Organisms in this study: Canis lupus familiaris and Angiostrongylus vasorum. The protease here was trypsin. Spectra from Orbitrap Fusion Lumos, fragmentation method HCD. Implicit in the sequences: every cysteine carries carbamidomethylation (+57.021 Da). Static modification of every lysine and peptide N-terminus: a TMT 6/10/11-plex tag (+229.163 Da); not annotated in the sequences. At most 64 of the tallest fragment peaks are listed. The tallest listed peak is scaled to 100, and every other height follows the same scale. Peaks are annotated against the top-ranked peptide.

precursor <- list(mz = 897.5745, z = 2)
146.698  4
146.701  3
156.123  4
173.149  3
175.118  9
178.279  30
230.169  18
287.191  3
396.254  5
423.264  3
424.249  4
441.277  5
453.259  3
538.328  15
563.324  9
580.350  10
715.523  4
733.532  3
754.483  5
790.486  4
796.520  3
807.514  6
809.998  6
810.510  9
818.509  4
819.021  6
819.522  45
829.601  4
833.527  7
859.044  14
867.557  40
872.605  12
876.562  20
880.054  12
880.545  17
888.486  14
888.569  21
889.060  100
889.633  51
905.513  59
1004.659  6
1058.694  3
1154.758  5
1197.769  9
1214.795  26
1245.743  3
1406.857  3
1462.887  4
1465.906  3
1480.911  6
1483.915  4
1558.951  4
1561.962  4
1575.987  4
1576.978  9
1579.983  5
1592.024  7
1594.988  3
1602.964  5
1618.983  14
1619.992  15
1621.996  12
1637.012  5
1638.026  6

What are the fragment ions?
175.118 y1+, 889.633 y3+, 1004.659 y4+, 1214.795 y6+, 754.483 y8++, 287.191 b1+, 424.249 b2+, 580.350 b3+, 790.486 b5+, 905.513 b6+, 453.259 b6++, 810.510 b8++, 872.605 y3-NH3+, 1197.769 y6-NH3+, 563.324 b3-NH3+, 888.486 b6-NH3+, 1245.743 b7-NH3+, 396.254 a2+, 888.569 prec-H2O++, 889.060 prec-NH3++, 715.523 internal KK, 230.169 intact tag

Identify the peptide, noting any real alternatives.
GHRPLDKKR
Match probability: 95%